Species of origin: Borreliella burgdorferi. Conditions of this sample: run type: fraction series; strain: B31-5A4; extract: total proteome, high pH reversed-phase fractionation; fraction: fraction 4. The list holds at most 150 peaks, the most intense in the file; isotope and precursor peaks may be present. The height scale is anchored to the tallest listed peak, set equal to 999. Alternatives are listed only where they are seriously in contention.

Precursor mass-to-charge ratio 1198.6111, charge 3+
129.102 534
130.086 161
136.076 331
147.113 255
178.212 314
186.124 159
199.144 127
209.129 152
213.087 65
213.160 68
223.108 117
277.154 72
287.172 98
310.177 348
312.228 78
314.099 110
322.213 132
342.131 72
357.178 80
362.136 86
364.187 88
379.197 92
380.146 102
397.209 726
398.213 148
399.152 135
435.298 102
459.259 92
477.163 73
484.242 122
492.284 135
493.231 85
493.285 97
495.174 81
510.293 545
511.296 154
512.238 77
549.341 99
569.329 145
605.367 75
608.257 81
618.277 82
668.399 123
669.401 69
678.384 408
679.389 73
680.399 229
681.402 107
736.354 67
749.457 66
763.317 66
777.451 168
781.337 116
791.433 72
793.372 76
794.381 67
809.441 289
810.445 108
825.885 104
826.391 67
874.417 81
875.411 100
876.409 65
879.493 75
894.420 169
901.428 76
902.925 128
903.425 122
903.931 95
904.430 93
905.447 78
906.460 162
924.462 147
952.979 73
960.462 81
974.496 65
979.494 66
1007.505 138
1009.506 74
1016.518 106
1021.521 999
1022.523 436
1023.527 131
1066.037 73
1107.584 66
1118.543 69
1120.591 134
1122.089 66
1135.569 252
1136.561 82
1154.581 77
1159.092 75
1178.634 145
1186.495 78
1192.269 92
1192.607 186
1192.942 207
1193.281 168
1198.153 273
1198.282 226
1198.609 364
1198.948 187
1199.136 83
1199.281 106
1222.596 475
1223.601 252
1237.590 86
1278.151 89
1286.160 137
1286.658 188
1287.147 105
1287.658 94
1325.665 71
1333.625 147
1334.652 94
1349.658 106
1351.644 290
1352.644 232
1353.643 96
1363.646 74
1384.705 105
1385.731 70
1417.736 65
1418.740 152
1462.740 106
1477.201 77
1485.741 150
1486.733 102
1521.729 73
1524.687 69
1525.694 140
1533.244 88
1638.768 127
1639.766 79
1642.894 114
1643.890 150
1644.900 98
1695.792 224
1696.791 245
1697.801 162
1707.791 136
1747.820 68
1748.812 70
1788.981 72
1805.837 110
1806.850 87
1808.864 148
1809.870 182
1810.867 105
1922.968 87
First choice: VVILNEVTGKDESYLILGPW[+15.9949]ESNPDEGIISYK
Match probability: 0.99
Also possible: nothing close
Formula: C163H253N37O54
Calculated mass: 3592.8189 Da
Precursor error: -2.1 ppm
Share of listed intensity explained: 50%
Measured neutral mass: 3592.811 Da
Residues whose order the peaks leave open: L4-E6, V7-L17, P19-W20, G27-I28
Fragment assignments:
147.113,y1
310.177,y2
397.209,y3
510.293,y4
680.399,y6
809.441,y7
924.462,y8
1021.521,y9
1135.569,y10
1222.596,y11
1351.644,y12
825.885,y14^2
1707.791,y15
199.144,b2
312.228,b3
668.399,b6
129.102,y1-18
130.086,y1-17
379.197,y3-18
492.284,y4-18
605.367,y5-18
791.433,y7-18
906.460,y8-18
1118.543,y10-17
1333.625,y12-18
749.457,b7-18
1278.151,b23-18^2
1198.609,p^3
186.124,int. GK
213.087,int. PD
213.160,int. VI
277.154,int. YL
287.172,int. TGK
342.131,int. PDE
357.178,int. LNE
362.136,int. ESY-18
364.187,int. SYL
380.146,int. ESY
399.152,int. PDEG
493.231,int. ESYL
495.174,int. DESY
512.238,int. PDEGI
136.076,immonium Y
398.213,y3+i
511.296,y4+i
669.401,b6+i
681.402,y6+i
810.445,y7+i
826.391,y14^2+i
1022.523,y9+i
1023.527,y9+2i
1136.561,y10+i
1198.948,p^3+i
1199.281,p^3+2i
1223.601,y11+i
1352.644,y12+i
1353.643,y12+2i